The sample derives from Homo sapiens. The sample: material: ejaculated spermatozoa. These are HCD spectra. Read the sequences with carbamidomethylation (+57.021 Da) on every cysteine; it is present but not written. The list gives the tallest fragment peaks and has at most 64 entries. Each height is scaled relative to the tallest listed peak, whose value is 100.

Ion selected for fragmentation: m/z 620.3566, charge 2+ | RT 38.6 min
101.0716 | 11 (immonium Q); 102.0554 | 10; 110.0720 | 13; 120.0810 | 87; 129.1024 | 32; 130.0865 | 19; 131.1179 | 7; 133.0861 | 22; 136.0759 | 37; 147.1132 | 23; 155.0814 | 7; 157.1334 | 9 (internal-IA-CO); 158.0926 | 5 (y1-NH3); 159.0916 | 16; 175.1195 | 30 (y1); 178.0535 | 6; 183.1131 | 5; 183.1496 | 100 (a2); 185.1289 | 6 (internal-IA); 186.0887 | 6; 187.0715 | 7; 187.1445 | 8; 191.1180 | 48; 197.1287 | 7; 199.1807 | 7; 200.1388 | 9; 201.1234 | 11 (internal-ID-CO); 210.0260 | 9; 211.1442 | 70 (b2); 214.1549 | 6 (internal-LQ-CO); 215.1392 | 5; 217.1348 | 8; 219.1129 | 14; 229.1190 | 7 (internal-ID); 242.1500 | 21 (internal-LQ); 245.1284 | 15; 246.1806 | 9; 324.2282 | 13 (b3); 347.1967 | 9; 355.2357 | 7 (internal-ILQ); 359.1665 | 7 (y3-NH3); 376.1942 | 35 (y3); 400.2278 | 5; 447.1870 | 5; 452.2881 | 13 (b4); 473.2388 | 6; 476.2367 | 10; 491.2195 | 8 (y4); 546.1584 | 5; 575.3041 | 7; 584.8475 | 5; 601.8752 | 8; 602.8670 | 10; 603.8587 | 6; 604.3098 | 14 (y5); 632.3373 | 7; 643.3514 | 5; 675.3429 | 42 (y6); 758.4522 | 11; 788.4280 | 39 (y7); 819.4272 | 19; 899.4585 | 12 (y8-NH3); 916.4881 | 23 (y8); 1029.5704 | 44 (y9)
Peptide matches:
1. PILQIAIDNSR, 99%
Modified residues: none | Chemical formula: C54H94N16O17 | Monoisotopic mass: 1238.6983 Da | Matched intensity: 49% | Bond coverage: 8 of 10 | Organism: Homo sapiens | Order taken from the database: P1-I2, N9-S10